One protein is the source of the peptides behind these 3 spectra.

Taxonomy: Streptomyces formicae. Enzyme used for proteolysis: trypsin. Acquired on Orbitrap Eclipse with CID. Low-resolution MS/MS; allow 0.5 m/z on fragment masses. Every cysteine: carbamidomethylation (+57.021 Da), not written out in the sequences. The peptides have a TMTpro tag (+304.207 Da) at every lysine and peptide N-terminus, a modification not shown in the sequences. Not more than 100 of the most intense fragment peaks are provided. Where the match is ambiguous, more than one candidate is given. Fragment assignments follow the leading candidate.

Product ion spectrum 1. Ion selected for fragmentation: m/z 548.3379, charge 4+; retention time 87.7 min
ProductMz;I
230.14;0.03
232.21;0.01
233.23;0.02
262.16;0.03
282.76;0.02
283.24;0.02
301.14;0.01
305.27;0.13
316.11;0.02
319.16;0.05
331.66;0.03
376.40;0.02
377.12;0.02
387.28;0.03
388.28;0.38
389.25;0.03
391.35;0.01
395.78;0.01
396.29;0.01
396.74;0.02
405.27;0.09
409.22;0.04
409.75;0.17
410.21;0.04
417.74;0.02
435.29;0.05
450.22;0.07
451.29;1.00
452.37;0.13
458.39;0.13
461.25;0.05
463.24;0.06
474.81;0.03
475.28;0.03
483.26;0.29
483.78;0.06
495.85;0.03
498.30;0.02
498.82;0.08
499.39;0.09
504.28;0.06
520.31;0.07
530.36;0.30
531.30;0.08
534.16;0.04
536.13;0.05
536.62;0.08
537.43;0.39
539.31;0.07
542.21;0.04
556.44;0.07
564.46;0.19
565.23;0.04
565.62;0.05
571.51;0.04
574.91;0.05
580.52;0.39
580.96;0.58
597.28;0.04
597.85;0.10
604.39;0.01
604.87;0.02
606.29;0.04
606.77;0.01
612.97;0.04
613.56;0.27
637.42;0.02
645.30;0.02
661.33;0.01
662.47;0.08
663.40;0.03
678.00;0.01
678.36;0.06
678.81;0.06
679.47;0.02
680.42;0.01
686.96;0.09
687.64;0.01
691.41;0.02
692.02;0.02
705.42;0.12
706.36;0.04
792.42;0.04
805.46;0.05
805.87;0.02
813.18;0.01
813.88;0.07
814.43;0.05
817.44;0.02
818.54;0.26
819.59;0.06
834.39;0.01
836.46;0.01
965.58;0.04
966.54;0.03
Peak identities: 451.29: y1 +K | 564.46: y2 +I | 498.82: y3(2+) +K | 613.56: y5(2+) +ND | 686.96: y6(2+) +F | 458.39: y6(3+) | 705.42: b4 | 818.54: b5 +I | 409.75: b5(2+) | 965.58: b6 +F | 483.26: b6(2+) | 597.85: b8(2+) +ND | 452.37: y1+i | 706.36: b4+i | 819.59: b5+i | 966.54: b6+i
Peptide call: TLADIFNDKIK
P(correct): 99%
Other possibilities: -

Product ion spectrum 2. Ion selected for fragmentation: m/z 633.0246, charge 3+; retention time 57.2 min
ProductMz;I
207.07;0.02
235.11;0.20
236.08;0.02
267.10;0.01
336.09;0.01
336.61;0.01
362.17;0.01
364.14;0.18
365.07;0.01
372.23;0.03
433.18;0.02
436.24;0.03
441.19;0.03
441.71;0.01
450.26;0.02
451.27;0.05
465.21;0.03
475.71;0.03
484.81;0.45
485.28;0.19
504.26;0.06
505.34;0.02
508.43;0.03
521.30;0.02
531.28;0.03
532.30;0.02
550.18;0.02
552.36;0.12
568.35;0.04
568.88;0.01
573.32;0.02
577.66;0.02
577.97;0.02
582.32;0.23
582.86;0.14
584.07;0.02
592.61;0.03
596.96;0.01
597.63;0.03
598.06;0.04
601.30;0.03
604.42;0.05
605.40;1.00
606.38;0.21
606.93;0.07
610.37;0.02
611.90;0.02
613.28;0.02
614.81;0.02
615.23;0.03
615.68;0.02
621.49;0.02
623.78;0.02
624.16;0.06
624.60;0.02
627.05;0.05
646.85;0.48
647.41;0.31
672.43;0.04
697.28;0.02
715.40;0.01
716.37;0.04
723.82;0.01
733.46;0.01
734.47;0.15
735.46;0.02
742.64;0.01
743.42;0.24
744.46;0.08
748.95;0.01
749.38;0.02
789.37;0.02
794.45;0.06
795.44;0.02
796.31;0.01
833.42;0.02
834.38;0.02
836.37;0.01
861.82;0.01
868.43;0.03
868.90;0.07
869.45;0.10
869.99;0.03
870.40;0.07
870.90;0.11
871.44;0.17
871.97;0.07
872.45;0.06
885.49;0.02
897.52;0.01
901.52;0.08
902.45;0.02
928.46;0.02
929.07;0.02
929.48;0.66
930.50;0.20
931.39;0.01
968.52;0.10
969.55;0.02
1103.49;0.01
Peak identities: 451.27: y1 +K | 508.43: y2 +G | 605.40: y3 +P | 734.47: y4 +E | 871.44: y5 +H | 436.24: y5(2+) | 968.52: y6 +P | 484.81: y6(2+) | 613.28: y8(2+) +AW | 697.28: y10(2+) +PA | 504.26: b3 +GAA | 601.30: b4 +P | 672.43: b5 +A | 743.42: b6 +A | 372.23: b6(2+) | 929.48: b7 +W | 582.32: b9(2+) +PH | 646.85: b10(2+) +E | 716.37: y4-H2O | 505.34: b3+i | 606.38: y3+i | 735.46: y4+i | 744.46: b6+i | 930.50: b7+i | 969.55: y6+i
Peptide call: GAAPAAWPHEPGK
P(correct): 99%
Other possibilities: -

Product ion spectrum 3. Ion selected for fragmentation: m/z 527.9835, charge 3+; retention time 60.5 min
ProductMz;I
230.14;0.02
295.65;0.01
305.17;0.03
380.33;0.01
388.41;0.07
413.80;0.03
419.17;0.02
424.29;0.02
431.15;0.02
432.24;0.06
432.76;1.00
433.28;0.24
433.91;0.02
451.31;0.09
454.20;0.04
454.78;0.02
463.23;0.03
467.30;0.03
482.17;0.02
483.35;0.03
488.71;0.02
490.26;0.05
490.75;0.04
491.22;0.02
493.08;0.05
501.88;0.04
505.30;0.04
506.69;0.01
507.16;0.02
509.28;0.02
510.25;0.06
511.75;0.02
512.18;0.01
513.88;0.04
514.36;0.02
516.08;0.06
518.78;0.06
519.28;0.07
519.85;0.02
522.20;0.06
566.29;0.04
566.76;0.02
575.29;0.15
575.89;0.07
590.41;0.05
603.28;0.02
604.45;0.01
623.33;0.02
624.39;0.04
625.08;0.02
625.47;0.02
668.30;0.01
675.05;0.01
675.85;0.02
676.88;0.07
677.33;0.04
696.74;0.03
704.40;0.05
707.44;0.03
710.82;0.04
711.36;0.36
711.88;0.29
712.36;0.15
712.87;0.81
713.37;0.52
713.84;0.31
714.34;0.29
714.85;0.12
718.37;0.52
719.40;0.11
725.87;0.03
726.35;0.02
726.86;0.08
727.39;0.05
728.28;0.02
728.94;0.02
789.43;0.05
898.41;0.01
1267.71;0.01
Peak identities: 451.31: y1 +K | 432.76: y4(2+) +AWR | 603.28: b3 +NAI | 718.37: b4 +D | 789.43: b5 +A | 566.29: b7(2+) +WR | 590.41: y2-NH3 | 575.29: a3 | 719.40: b4+i
Peptide call: NAIDAWRK
P(correct): 99%
Other possibilities: -

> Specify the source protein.
Phosphate-binding protein (KY5_3809, A0A291QBG6).

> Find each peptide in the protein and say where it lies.
NAIDAWRK (67-74), TLADIFNDKIK (158-168), GAAPAAWPHEPGK (210-222).

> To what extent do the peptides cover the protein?
9% of the protein: 32 of 374 residues.